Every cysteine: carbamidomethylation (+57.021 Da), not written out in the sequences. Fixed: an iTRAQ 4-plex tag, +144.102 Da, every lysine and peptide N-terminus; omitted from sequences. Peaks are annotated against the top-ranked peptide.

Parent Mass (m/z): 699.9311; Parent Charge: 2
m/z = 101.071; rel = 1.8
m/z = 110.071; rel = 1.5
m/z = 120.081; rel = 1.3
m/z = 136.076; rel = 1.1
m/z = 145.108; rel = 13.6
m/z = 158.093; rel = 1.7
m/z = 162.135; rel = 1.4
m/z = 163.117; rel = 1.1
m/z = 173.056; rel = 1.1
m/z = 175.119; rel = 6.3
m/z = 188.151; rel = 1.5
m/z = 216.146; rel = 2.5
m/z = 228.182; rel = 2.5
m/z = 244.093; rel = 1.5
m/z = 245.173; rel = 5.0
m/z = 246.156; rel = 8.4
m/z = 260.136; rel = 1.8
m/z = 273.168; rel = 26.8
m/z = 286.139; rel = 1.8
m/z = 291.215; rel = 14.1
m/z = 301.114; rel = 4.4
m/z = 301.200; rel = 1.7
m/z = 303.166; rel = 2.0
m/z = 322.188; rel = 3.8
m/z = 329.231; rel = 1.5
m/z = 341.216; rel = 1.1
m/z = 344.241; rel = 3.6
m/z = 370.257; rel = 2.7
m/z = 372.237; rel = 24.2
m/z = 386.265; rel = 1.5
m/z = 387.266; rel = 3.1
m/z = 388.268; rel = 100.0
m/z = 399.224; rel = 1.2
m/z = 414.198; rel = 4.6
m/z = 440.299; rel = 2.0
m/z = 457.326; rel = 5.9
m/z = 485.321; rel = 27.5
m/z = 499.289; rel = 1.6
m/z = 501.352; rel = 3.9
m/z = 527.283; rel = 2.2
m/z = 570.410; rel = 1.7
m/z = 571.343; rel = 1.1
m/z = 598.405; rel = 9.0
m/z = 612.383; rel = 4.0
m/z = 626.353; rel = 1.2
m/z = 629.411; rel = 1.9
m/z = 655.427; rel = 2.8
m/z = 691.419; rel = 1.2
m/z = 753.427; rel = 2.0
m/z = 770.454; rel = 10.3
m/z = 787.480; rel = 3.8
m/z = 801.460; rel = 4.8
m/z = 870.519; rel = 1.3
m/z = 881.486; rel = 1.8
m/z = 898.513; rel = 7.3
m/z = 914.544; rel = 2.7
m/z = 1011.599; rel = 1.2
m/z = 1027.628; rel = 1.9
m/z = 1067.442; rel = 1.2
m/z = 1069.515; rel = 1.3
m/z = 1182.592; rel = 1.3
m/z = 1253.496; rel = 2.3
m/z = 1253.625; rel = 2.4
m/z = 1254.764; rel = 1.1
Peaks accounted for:
291.215 → y(1)
388.268 → y(2)
501.352 → y(3)
629.411 → y(4)
801.460 → y(6)
914.544 → y(7)
1027.628 → y(8)
273.168 → b(1)
372.237 → b(2)
485.321 → b(3)
598.405 → b(4)
655.427 → b(5)
770.454 → b(6)
898.513 → b(7)
1011.599 → b(8)
370.257 → y(2)-H2O
612.383 → y(4)-NH3
753.427 → b(6)-NH3
881.486 → b(7)-NH3
245.173 → a(1)
344.241 → a(2)
457.326 → a(3)
570.410 → a(4)
870.519 → a(7)
691.419 → prec-NH3^2
173.056 → internal GD
244.093 → internal DQ
286.139 → internal LGD
301.114 → internal GDQ
399.224 → internal LLGD
414.198 → internal LGDQ
101.071 → Imm-Q
145.108 → tag ion
Peptide matches:
#1 QVLLGDQIPK, 99%
PTMs: only the fixed ones; Calculated mass: 1397.8486 Da; Share of listed intensity explained: 82%; Backbone bonds with an ion: 9 of 9; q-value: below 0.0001; Source protein: Proteasome subunit beta type-6 (Psmb6, Q60692); Residues: 220-229; Taxon: Mus musculus; Measured neutral mass: 1397.848 Da

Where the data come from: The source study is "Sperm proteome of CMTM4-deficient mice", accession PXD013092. organism=Mus musculus. Sample conditions: material: sperm; itraq mix: Cmtm4 knockout and wild type. The enzyme used for digestion was trypsin. What were the spectra measured on? Q Exactive.